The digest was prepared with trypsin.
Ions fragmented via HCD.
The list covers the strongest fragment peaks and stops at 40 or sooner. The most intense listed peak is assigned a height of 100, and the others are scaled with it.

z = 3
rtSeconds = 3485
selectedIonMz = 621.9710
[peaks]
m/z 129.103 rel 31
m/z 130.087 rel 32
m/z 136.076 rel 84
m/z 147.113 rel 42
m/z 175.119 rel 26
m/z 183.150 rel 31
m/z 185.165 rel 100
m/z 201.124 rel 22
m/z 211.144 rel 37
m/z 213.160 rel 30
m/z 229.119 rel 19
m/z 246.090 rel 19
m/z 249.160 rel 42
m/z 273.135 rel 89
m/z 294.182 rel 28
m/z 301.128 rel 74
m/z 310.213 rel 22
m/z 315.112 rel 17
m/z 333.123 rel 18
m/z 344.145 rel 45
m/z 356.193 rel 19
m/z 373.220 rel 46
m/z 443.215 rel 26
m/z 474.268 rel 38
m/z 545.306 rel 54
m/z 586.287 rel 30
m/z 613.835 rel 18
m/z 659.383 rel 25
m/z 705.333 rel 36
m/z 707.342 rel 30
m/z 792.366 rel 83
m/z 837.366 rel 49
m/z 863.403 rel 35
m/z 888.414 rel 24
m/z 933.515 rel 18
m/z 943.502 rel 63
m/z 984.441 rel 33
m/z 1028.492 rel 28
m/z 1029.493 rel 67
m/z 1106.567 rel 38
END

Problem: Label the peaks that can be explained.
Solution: 175.119 = y1 +R | 373.220 = y3 +PT | 474.268 = y4 +T | 545.306 = y5 +A | 705.333 = y6 +C[+57.0215] | 792.366 = y7 +S | 863.403 = y8 +A | 246.090 = b2 +MN | 333.123 = b3 +S | 888.414 = b8 | 356.193 = y3-17 | 315.112 = b3-18 | 344.145 = internal-IDD

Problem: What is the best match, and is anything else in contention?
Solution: MNSVLIDDLASC[+57.0215]ATPTR
Posterior probability: 99%

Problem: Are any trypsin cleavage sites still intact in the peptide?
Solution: Count: 0.

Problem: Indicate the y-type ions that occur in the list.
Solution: y1, y3, y4, y5, y6, y7 and y8.

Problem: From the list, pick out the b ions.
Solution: b2, b3 and b8.